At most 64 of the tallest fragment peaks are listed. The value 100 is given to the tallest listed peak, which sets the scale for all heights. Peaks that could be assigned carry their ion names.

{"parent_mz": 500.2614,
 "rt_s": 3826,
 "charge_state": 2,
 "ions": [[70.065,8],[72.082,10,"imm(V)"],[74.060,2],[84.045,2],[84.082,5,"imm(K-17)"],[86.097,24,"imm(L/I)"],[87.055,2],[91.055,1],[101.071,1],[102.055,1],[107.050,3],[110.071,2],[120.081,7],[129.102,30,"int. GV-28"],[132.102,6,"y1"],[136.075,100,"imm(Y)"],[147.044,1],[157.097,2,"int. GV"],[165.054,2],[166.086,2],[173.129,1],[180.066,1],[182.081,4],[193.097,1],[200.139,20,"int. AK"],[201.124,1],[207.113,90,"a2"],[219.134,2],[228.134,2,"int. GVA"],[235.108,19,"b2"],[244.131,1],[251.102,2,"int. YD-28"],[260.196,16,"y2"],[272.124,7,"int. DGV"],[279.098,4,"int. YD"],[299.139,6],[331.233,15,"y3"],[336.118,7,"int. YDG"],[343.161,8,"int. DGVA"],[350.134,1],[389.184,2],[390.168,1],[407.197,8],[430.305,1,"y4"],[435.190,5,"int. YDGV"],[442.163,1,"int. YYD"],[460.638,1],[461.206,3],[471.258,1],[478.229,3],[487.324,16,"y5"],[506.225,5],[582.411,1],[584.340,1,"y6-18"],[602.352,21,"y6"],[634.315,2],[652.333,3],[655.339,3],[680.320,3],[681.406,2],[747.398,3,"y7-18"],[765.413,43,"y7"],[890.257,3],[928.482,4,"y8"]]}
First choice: AYYDGVAKI (99%)
Precursor error: +0.9 ppm
Intensity explained: 83%
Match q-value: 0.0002
Species: Homo sapiens

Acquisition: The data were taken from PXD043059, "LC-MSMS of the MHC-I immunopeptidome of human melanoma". Origin (species): Homo sapiens. Sample conditions: extract: MHC class I immunoprecipitated peptides. These are peptides measured without any protease digest. Instrument | orbitrap.